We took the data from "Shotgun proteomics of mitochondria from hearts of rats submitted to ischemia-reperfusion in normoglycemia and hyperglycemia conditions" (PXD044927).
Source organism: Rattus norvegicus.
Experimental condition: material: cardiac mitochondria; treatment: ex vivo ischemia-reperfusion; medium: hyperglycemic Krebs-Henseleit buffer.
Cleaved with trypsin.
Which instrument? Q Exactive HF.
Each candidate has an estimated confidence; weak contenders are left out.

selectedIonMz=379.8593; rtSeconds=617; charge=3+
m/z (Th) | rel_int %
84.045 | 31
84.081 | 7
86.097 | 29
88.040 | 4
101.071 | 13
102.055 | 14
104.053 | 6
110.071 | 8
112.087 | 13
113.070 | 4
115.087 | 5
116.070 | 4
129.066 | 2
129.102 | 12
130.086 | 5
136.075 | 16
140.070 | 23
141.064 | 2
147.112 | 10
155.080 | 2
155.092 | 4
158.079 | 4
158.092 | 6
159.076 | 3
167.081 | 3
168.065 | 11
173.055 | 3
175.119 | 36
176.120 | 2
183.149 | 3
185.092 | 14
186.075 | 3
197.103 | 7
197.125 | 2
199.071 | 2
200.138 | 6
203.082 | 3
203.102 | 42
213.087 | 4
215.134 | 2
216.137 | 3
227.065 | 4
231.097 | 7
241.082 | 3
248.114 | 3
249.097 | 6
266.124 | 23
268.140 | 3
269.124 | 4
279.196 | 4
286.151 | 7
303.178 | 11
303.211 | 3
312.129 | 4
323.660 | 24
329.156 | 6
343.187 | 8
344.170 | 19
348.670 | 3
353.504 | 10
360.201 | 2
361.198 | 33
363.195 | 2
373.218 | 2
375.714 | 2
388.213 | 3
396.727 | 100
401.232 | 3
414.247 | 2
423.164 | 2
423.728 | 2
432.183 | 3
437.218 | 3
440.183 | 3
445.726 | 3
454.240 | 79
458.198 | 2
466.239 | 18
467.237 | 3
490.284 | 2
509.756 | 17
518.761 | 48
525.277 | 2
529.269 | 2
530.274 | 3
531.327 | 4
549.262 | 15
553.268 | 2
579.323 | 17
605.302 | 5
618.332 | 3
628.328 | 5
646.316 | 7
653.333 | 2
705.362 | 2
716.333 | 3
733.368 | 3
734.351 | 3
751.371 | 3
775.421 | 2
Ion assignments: 175.119 [y1], 303.178 [y2], 466.239 [y3], 579.323 [y4], 396.727 [y6++], 454.240 [y7++], 518.761 [y8++], 231.097 [b2], 158.092 [y1-NH3], 286.151 [y2-NH3], 775.421 [y6-NH3], 388.213 [y6-NH3++], 445.726 [y7-NH3++], 509.756 [y8-H2O++], 213.087 [b2-H2O], 203.102 [a2], 173.055 [DG internal], 329.156 [DGR internal], 458.198 [EDGR internal], 84.045 [E-H2O immonium], 86.097 [L/I immonium], 88.040 [D immonium], 101.071 [Q immonium], 102.055 [E immonium], 112.087 [R-NH3 immonium], 136.075 [Y immonium], 176.120 [y1 13C]
Match: TEDGRIYQR [0.99]
Modifications: none; Molecular formula: C47H76N16O17; Precursor error: -1.2 ppm; Matched intensity: 56%; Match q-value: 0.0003; Protein: Succinate dehydrogenase [ubiquinone] flavoprotein subunit, mitochondrial (Sdha, Q920L2); Taxon: Rattus norvegicus; Observed mass: 1136.556 Da; Order not fixed by the main ion series: G4-R5